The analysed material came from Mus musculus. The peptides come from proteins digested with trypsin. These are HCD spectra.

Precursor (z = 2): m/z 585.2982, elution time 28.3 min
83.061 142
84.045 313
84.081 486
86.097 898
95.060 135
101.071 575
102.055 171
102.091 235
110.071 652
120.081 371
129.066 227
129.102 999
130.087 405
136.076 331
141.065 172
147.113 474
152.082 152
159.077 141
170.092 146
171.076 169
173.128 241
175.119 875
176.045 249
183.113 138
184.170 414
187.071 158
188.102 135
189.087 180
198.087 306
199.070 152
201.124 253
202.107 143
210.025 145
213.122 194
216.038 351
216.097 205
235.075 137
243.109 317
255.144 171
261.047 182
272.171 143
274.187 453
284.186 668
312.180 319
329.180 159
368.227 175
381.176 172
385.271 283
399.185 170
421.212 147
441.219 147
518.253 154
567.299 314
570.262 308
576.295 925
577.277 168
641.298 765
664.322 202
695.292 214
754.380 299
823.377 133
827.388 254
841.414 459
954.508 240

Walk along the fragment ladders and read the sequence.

The precursor sits at m/z 585.2982 with charge 2+, so the neutral mass is 1168.582 Da.

y ladder as read from the C-terminus, with water plus a proton (19.018) as the base:
y1 175.119: +156.101 = R
y2 312.180: +137.061 = H
y3 441.219: +129.039 = E
y4 570.262: +129.043 = E
y5 641.298: +71.036 = A
y6 754.380: +113.082 = L/I
y7 841.414: +87.034 = S
y8 954.508: +113.094 = L/I
Mass difference, last y ion to MH+: 215.08 = a gap consistent with N + T, or Q + S

b ladder, read from the N-terminal end, beginning with a proton (1.007):
b2 216.097: +215.090 = a gap consistent with N + T, or Q + S
b3 329.180: +113.083 = L/I

Partial sequence: [215.090]LSLAEEHR. L is written for L/I.

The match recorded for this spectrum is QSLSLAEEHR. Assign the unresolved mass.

215.090: QS, 215.091 by calculation
The whole peptide comes to 1168.584 Da, against 1168.582 measured.

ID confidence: confident, 99%
Peaks accounted for:
576.295: precursor-H2O++
86.097: L/I immonium
175.119: y1
641.298: y5
110.071: H immonium
101.071: a1
841.414: y7
312.180: y2
84.045: E-H2O immonium
570.262: y4
198.087: b2-H2O
754.380: y6
954.508: y8
216.097: b2
102.055: E immonium
399.185: b4-NH3
329.180: b3
199.070: b2-NH3
441.219: y3
421.212: y7++
188.102: a2